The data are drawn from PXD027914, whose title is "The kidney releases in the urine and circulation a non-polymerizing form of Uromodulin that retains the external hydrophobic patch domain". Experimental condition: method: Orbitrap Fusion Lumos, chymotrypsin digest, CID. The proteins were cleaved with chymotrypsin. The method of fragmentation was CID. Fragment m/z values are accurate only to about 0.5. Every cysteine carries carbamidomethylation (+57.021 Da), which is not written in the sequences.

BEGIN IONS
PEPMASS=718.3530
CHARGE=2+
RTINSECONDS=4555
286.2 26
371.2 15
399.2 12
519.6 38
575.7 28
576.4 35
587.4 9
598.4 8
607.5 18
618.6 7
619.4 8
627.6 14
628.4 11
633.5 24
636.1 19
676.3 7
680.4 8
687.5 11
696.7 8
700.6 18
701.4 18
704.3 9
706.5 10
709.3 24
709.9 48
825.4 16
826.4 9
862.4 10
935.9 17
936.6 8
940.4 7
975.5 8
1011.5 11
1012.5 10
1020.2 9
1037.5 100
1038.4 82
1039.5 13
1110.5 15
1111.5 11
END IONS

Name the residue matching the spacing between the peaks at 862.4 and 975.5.
Difference 113.1, in line with leucine or isoleucine (L/I) (residue mass 113.1).

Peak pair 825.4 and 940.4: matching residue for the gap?
Taking the difference yields 115.0, in agreement with aspartate (D), residue mass 115.0.

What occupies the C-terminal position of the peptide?
Phenylalanine, i.e. F.

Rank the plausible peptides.
GLDLPDGGHLTHGF (prob. 99%)

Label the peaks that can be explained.
b3 = 286.2; a4 = 371.2; b4 = 399.2; y10(2+) = 519.6; y11(2+) = 575.7; b12-18(2+) = 598.4; b12(2+) = 607.5; y12(2+) = 633.5; p-18(2+) = 709.3; y8 = 825.4; y8 iso1 = 826.4; b9 = 862.4; y9 = 940.4; b10 = 975.5; y10 = 1037.5; y10 iso1 = 1038.4

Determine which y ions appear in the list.
y8, y9, y10, y11 and y12.

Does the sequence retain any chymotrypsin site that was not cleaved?
2, on the C-terminal side of L2 and L10.